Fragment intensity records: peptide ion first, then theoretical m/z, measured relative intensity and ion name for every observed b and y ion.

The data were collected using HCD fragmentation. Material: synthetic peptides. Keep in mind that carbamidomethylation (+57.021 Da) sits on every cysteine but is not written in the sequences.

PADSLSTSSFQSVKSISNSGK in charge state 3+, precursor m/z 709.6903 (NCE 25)
147.113|9 = y1
169.097|29 = b2
204.134|5 = y2
284.124|33 = b3
291.166|4 = y3
371.156|21 = b4
405.209|3 = y4
484.240|18 = b5
492.241|8 = y5
503.780|4 = y10 2+
571.272|4 = b6
605.325|4 = y6
641.344|3 = y12 2+
684.859|12 = y13 2+
692.357|25 = y7
728.376|16 = y14 2+
778.899|32 = y15 2+
820.452|13 = y8
822.415|100 = y16 2+
878.957|24 = y17 2+
922.473|33 = y18 2+
979.987|80 = y19 2+
1006.553|7 = y10
1015.505|23 = y20 2+

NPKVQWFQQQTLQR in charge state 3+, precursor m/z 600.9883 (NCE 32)
175.119|29 = y1
212.103|10 = b2
284.166|1 = b5 2+
303.178|26 = y2
340.198|11 = b3
377.206|12 = b6 2+
387.217|2 = y6 2+
416.262|28 = y3
439.266|19 = b4
450.740|7 = b7 2+
451.246|6 = y7 2+
514.769|5 = b8 2+
517.309|73 = y4
524.780|2 = y8 2+
567.325|41 = b5
578.799|2 = b9 2+
617.820|1 = y9 2+
642.828|1 = b10 2+
645.368|80 = y5
693.352|1 = b11 2+
753.404|47 = b6
773.426|100 = y6
795.431|1 = y12 2+
843.957|2 = y13 2+
900.473|19 = b7
901.485|69 = y7
1028.531|6 = b8
1048.553|11 = y8
1156.590|1 = b9
1234.633|2 = y9

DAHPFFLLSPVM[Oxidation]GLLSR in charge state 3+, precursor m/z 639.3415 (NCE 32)
175.119|5 = y1
187.071|1 = b2
262.151|8 = y2
324.130|32 = b3
346.692|5 = y6 2+
358.164|1 = b6 2+
375.235|12 = y3
396.226|4 = y7 2+
414.706|6 = b7 2+
421.183|1 = b4
444.752|100 = y8 2+
471.248|3 = b8 2+
488.268|24 = y9 2+
514.764|6 = b9 2+
545.341|49 = y5
563.290|2 = b10 2+
568.251|10 = b5
612.824|1 = b11 2+
692.376|68 = y6
715.320|44 = b6
791.444|20 = y7
828.404|76 = b7
865.477|1 = y15 2+
888.497|50 = y8
941.488|31 = b8
975.529|19 = y9
1028.520|20 = b9
1088.613|3 = y10
1224.641|2 = b11

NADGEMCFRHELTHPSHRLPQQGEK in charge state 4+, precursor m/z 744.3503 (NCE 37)
147.113|49 = y1
186.087|68 = b2
276.155|10 = y2
301.114|12 = b3
333.177|32 = y3
461.235|21 = y4
546.799|14 = y9 2+
586.308|10 = y15 3+
638.841|100 = y11 2+
686.347|34 = y6
707.371|9 = y12 2+
799.431|18 = y7
830.074|29 = y20 3+
878.958|9 = y15 2+
881.408|10 = b22 3+
892.096|60 = y22 3+
930.438|59 = y23 3+
954.117|15 = y24 3+
1276.676|80 = y11